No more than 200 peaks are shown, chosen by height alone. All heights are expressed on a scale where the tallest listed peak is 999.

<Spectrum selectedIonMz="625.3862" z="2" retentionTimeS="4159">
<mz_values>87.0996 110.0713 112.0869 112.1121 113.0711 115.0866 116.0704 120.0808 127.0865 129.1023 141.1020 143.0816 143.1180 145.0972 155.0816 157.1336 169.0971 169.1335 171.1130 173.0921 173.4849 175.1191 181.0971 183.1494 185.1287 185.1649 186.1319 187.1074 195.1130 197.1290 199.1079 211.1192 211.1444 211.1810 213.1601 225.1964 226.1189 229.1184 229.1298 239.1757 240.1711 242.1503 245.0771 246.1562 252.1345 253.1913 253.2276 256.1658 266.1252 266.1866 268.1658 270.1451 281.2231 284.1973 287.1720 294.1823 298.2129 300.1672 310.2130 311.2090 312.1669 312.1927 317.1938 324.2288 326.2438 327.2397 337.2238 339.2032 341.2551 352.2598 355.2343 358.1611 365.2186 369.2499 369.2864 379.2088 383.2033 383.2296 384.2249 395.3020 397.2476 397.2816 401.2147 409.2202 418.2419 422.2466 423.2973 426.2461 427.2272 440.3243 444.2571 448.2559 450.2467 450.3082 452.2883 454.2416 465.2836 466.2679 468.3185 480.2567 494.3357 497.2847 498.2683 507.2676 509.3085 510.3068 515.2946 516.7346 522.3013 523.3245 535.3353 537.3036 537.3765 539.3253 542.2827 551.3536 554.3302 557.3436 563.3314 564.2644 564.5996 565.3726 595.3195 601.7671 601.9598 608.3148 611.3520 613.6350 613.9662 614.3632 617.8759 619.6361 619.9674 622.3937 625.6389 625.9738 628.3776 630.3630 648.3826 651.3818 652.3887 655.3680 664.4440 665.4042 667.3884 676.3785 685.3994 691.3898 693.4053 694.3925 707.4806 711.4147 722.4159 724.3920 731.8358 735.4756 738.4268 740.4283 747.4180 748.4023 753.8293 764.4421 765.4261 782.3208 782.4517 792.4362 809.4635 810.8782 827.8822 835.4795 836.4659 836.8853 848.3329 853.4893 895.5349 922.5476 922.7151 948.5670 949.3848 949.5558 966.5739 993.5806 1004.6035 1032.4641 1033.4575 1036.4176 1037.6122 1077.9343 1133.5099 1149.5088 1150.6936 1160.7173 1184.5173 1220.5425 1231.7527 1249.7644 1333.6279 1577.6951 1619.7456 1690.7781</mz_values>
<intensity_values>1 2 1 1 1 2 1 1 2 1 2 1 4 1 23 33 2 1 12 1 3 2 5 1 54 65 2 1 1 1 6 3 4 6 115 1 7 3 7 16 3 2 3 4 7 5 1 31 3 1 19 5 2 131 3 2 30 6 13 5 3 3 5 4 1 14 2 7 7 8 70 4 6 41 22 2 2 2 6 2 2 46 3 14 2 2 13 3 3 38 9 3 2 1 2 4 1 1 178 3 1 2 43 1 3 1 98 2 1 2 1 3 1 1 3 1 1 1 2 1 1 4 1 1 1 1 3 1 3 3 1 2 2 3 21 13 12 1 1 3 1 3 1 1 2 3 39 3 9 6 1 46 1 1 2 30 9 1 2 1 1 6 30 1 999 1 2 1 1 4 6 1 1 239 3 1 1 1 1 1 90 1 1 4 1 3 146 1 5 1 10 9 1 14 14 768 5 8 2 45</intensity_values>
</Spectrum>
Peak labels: 246.16 is y2, 317.19 is y3, 418.24 is y4, 515.29 is y5, 628.38 is y6, 685.40 is y7, 782.45 is y8, 853.49 is y9, 966.57 is y10, 1037.61 is y11, 1150.69 is y12, 213.16 is b2, 284.20 is b3, 397.28 is b4, 468.32 is b5, 565.37 is b6, 622.39 is b7, 735.48 is b8, 1160.72 is b12, 229.13 is y2-NH3, 300.17 is y3-NH3, 401.21 is y4-NH3, 497.28 is y5-H2O, 498.27 is y5-NH3, 611.35 is y6-NH3, 667.39 is y7-H2O, 764.44 is y8-H2O, 765.43 is y8-NH3, 835.48 is y9-H2O, 836.47 is y9-NH3, 948.57 is y10-H2O, 949.56 is y10-NH3, 266.19 is b3-H2O, 450.31 is b5-H2O, 185.16 is a2, 369.29 is a4, 440.32 is a5, 537.38 is a6, 707.48 is a8, 1249.76 is precursor, 127.09 is internal PG-CO, 141.10 is internal AP-CO, 143.12 is internal GL-CO, 145.10 is internal TA-CO, 155.08 is internal PG, 157.13 is internal LA-CO, 169.10 is internal AP, 171.11 is internal GL, 173.09 is internal TA, 181.10 is internal PT-H2O, 183.15 is internal LP-CO, 185.13 is internal LA, 199.11 is internal PT, 211.14 is internal LP, 226.12 is internal APG, 252.13 is internal PTA-H2O, 256.17 is internal ALA, 268.17 is internal PGL, 270.15 is internal PTA, 294.18 is internal LPT-H2O, 298.21 is internal LAL, 312.19 is internal LPT, 339.20 is internal LAPG, 365.22 is internal PGLP, 369.25 is internal LALA, 383.23 is internal LPTA, 426.25 is internal PTAR, 466.27 is internal PGLPT, 537.30 is internal PGLPTA, 112.09 is imm R-NH3, 186.13 is internal LA iso1
Interpretation: VLALAPGLPTARA
Confidence: 0.99
Other possibilities: none found
Modifications: none | Backbone bonds with an ion: 12 of 12 | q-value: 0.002 | Taxon: Homo sapiens | Measured neutral mass: 1248.758 Da | Residues whose order the peaks leave open: none

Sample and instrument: Origin (species): Homo sapiens. Conditions of this sample: run type: fraction series; strain: SK-N-MC expressing HLA-A*02:01; material: cells; health: Ewing sarcoma; treatment: untreated; extract: HLA class I peptides (bb7.2 immunoprecipitation); fraction: 3. The spectra come from peptides that were not subjected to protease digestion. MS/MS acquired on Orbitrap Fusion.